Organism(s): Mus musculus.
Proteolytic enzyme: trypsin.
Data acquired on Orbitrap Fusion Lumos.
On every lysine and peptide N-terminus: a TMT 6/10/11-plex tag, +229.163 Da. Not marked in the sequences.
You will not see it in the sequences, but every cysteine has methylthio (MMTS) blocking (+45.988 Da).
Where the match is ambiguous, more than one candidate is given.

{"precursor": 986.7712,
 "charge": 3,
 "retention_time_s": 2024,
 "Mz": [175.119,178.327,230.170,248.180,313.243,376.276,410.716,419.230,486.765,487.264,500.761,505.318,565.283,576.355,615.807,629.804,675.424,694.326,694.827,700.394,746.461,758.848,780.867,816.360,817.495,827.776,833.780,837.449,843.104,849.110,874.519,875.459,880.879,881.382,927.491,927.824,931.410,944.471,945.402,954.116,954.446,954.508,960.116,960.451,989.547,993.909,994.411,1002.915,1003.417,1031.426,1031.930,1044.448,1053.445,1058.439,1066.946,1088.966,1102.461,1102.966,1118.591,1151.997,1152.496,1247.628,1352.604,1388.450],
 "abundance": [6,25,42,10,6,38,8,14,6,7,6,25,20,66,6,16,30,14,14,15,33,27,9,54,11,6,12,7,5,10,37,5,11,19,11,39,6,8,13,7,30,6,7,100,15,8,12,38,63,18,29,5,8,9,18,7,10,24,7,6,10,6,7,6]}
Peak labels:
ion	m/z
y1 +K	376.276
y2 +E	505.318
y3 +A	576.355
y4 +V	675.424
y5 +A	746.461
y6 +A	817.495
y7 +G	874.519
y8 +D	989.547
y9 +E	1118.591
y10 +E	1247.628
b4	700.394
b5 +H	837.449
b5^2+	419.230
y8-17^2+	486.765
y10-17^2+	615.807
y15-17^2+	931.410
b5-17^2+	410.716
precursor-98^3+	954.116
whole tag	230.170
y8-17^2+ isotope	487.264
ID: GRQEHY[Phospho]EEEEDEEDGAAVAEK (99%)
Mods: phosphorylation on Y6 | Elemental formula: C114[13C]8H187N30[15N]2O51P | Theoretical neutral mass: 2957.2970 Da | Precursor error: -1.8 ppm | Share of listed intensity explained: 33% | Bonds covered: 12 of 20 | Protein's organism: Mus musculus | Precursor neutral mass: 2957.292 Da | Residues whose order the peaks leave open: G1-E4, Y6-D11